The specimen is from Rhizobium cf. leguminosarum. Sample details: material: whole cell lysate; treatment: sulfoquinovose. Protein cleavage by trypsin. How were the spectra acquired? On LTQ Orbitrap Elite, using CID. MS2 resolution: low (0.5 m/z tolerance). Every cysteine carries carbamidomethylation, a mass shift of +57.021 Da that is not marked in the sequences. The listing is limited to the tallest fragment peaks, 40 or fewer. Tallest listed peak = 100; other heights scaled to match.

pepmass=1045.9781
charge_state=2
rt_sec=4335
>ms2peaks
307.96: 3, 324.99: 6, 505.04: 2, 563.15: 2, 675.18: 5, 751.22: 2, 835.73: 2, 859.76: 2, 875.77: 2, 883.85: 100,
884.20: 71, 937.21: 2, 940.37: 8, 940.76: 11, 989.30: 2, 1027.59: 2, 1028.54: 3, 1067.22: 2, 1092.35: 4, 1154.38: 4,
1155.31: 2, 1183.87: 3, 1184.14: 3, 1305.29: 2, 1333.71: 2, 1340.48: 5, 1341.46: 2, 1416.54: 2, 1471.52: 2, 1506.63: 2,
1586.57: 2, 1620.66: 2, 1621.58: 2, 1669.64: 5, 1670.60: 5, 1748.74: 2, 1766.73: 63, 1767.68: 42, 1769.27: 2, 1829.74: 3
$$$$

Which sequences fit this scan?
- NPIPPTMWSYNDAVQDDK: 99%

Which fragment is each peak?
883.85 y15^2+, 1766.73 y15, 1767.68 y15 13C, 940.76 y16^2+, 324.99 b3, 1340.48 y11, 1669.64 y14, 675.18 y6, 1670.60 y14 13C, 1154.38 y10, 307.96 b3-NH3, 1829.74 b16, 1341.46 y11 13C, 835.73 y14^2+, 1067.22 y9, 1155.31 y10 13C, 1748.74 y15-H2O, 1416.54 b12, 1471.52 y12, 1586.57 b14, 505.04 y4, 751.22 b7

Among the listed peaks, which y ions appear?
y4, y6, y9, y10, y11, y12, y14, y15 and y16.

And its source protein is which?
ABC transporter substrate-binding protein (EHI47_07600, A0A444I6Y0, Rhizobium leguminosarum), residues 332 to 349; it is shared, with other genes numbering 5.

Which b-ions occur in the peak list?
b3, b7, b12, b14 and b16.